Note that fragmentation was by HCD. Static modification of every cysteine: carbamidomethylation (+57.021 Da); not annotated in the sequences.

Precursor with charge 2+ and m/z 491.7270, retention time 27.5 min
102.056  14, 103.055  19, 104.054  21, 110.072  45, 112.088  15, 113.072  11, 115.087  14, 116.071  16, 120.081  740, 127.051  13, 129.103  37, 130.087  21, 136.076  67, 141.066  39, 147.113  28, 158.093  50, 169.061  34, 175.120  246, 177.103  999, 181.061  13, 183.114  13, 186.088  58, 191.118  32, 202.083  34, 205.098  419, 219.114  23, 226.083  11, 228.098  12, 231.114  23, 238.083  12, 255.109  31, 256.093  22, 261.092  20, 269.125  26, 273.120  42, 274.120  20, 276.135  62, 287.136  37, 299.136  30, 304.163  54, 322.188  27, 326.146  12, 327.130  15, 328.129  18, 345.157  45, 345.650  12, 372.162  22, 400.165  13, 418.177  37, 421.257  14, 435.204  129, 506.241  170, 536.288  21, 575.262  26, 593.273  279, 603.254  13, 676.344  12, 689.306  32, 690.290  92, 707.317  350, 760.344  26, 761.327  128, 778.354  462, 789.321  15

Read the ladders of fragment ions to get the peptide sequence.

The neutral mass calculated from the precursor m/z 491.7270 and charge 2+ is 981.439 Da.

y ions in order from the C-terminus, measured from water plus a proton (19.018):
y1 175.120: +156.102 = R
y2 304.163: +129.043 = E
y3 435.204: +131.041 = M
y4 506.241: +71.037 = A
y5 593.273: +87.032 = S
y6 707.317: +114.044 = N
y7 778.354: +71.037 = A
Between the last y ion and the whole peptide (MH+): 204.09 = possibly F + G

Start at 1.007 (a proton) and follow the b series from the N-terminus:
b2 205.098: +204.091 = possibly F + G
b3 276.135: +71.037 = A

Reading, N- to C-terminus: [204.091 Da]ANSAMER (unresolved stretches are given as masses).

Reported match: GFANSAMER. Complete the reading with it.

GF weighs 204.090, for the gap of 204.091.
Peptide mass: 981.434 Da (calculated).

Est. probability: 99%
What each peak is: 175.120 = y(1), 304.163 = y(2), 435.204 = y(3), 506.241 = y(4), 593.273 = y(5), 707.317 = y(6), 778.354 = y(7), 205.098 = b(2), 276.135 = b(3), 158.093 = y(1)-17, 287.136 = y(2)-17, 418.177 = y(3)-17, 575.262 = y(5)-18, 689.306 = y(6)-18, 690.290 = y(6)-17, 345.157 = y(6)-18^2, 345.650 = y(6)-17^2, 760.344 = y(7)-18, 761.327 = y(7)-17, 177.103 = a(2), 186.088 = int. AN, 191.118 = int. FA-28, 202.083 = int. NS, 219.114 = int. FA, 255.109 = int. ANS-18, 261.092 = int. ME, 273.120 = int. ANS, 102.056 = immonium E, 104.054 = immonium M, 112.088 = immonium R-17, 120.081 = immonium F